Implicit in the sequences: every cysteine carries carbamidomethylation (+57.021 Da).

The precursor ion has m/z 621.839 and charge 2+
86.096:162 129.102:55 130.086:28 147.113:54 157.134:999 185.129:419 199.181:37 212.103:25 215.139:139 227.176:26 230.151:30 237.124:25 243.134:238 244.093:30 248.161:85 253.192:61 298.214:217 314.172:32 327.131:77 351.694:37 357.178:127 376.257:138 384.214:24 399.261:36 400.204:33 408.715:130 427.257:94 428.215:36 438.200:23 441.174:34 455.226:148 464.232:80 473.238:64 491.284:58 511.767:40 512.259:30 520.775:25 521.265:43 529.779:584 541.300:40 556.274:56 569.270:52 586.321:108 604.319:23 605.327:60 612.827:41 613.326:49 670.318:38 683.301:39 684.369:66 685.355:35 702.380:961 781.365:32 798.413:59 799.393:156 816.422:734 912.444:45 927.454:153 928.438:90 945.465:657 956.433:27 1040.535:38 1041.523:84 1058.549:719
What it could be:
1. AILENPNDKTK [very strong]
Modified residues: none
Protein match: cytochrome-b5 reductase (KIW84_032865, A0A9D4XYP2)
Residues: 171-181
Taxon: Pisum sativum
Neutral mass: 1241.663 Da
Annotation:
86.096 162 imm(L/I)
129.102 55 y1-H2O+
130.086 28 y1-NH3+
147.113 54 y1+
157.134 999 a2+
185.129 419 b2+
199.181 37 IL-CO internal
212.103 25 NP internal
215.139 139 LE-CO internal
227.176 26 IL internal
230.151 30 y2-H2O+
237.124 25 n/a
243.134 238 LE internal
244.093 30 EN internal
248.161 85 y2+
253.192 61 n/a
298.214 217 b3+
314.172 32 n/a
327.131 77 PND internal
351.694 37 y6++
357.178 127 LEN internal
376.257 138 y3+
384.214 24 n/a
399.261 36 a4+
400.204 33 y7-NH3++
408.715 130 y7++
427.257 94 b4+
428.215 36 n/a
438.200 23 n/a
441.174 34 NPND internal
455.226 148 PNDK internal
464.232 80 y8-H2O++
473.238 64 y8++
491.284 58 y4+
511.767 40 n/a
512.259 30 n/a
520.775 25 y9-H2O++
521.265 43 y9-NH3++
529.779 584 y9++
541.300 40 b5+
556.274 56 PNDKT internal
569.270 52 n/a
586.321 108 y10++
604.319 23 n/a
605.327 60 y5+
612.827 41 n/a
613.326 49 prec-NH3++
670.318 38 n/a
683.301 39 n/a
684.369 66 y6-H2O+
685.355 35 y6-NH3+
702.380 961 y6+
781.365 32 n/a
798.413 59 y7-H2O+
799.393 156 y7-NH3+
816.422 734 y7+
912.444 45 n/a
927.454 153 y8-H2O+
928.438 90 y8-NH3+
945.465 657 y8+
956.433 27 n/a
1040.535 38 y9-H2O+
1041.523 84 y9-NH3+
1058.549 719 y9+

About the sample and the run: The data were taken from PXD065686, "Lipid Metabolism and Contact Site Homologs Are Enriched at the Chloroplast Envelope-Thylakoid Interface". The sample material stems from Lathyrus oleraceus. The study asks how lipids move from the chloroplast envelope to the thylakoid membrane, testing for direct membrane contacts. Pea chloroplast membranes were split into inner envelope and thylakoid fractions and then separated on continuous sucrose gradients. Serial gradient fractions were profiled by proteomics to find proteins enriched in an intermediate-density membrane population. Experimental condition: material: chloroplast membrane fraction; extract: sucrose gradient membrane fraction, in-gel tryptic digest. The digest was prepared with trypsin. The peptides were measured on Orbitrap Eclipse.